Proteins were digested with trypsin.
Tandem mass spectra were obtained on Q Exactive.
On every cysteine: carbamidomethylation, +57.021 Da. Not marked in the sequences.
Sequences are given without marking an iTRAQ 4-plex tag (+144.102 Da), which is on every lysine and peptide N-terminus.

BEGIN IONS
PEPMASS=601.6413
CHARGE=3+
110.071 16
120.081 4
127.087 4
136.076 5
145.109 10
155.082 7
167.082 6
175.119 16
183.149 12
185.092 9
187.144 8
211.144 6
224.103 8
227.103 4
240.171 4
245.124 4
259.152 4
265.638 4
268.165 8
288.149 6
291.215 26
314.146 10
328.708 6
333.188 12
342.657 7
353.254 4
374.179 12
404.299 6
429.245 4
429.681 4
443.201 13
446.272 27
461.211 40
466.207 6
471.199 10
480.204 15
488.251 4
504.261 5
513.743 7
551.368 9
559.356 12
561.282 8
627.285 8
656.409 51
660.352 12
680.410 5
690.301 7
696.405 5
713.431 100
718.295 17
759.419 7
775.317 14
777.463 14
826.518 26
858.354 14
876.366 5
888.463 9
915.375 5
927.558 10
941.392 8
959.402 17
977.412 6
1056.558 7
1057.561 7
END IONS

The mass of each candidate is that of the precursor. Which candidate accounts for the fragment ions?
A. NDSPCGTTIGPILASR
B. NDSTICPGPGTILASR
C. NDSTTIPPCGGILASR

Option A, NDSPCGTTIGPILASR. Ion matches (b and y): 16 for A, 7 for B and 7 for C.

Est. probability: 99%
Assignments: 127.087 (internal GP-CO), 145.109 (cleaved tag), 155.082 (internal GP), 167.082 (internal SP-H2O), 175.119 (y1), 183.149 (internal PI-CO), 185.092 (internal SP), 211.144 (internal PI), 245.124 (y2-NH3), 259.152 (b1), 268.165 (internal IGP), 328.708 (y6++), 333.188 (y3), 374.179 (b2), 429.245 (y4-NH3), 443.201 (b3-H2O), 446.272 (y4), 461.211 (b3), 559.356 (y5), 656.409 (y6), 690.301 (a5), 696.405 (y7-NH3), 713.431 (y7), 718.295 (b5), 775.317 (b6), 826.518 (y8), 858.354 (b7-H2O), 876.366 (b7), 927.558 (y9), 959.402 (b8-H2O), 977.412 (b8)